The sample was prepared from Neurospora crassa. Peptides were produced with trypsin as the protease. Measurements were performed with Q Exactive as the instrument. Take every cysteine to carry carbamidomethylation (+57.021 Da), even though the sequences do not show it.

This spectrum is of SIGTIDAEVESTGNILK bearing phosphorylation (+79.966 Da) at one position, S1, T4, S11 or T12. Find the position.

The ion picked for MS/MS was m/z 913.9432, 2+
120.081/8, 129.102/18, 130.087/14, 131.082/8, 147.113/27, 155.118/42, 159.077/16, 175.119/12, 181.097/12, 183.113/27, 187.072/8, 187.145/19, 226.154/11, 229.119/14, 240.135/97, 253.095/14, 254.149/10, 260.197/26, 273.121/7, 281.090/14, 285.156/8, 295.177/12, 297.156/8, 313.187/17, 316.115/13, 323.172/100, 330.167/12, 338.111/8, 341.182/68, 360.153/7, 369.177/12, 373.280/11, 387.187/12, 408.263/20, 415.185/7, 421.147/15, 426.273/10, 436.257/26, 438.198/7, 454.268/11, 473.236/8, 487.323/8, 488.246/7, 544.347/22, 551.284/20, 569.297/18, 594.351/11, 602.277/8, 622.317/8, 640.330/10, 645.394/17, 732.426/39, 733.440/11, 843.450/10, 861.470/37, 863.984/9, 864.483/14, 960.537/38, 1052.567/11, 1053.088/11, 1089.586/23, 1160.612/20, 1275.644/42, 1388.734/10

Evidence: b2 at 281.090 and b3 at 338.111. Fits S1. Does not fit T4. S1 fits y7 at 732.426, y9 at 960.537 and y12 at 1275.644; the alternative, S11, fails to. The ion evidence from y7 at 732.426, y9 at 960.537 and y12 at 1275.644 matches a modified S1 and not a modification on T12. Modified at S1: S[Phospho]IGTIDAEVESTGNILK.

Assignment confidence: 99%
Peak annotations: 129.102 (y1-H2O), 130.087 (y1-NH3), 131.082 (int. GT-CO), 147.113 (y1), 159.077 (int. GT), 183.113 (b2-H3PO4), 187.072 (int. DA), 229.119 (int. ID), 240.135 (b3-H3PO4), 253.095 (a2), 260.197 (y2), 273.121 (int. TGN), 281.090 (b2), 285.156 (int. GNI), 316.115 (int. DAE), 330.167 (int. TID), 338.111 (b3), 341.182 (b4-H3PO4), 360.153 (int. STGN), 373.280 (y3), 387.187 (int. GTID), 415.185 (int. DAEV), 421.147 (b4-H2O), 454.268 (b5-H3PO4), 487.323 (y4), 544.347 (y5), 569.297 (b6-H3PO4), 640.330 (b7-H3PO4), 645.394 (y6), 732.426 (y7), 843.450 (y8-H2O), 861.470 (y8), 960.537 (y9), 1089.586 (y10), 1160.612 (y11), 1275.644 (y12), 1388.734 (y13)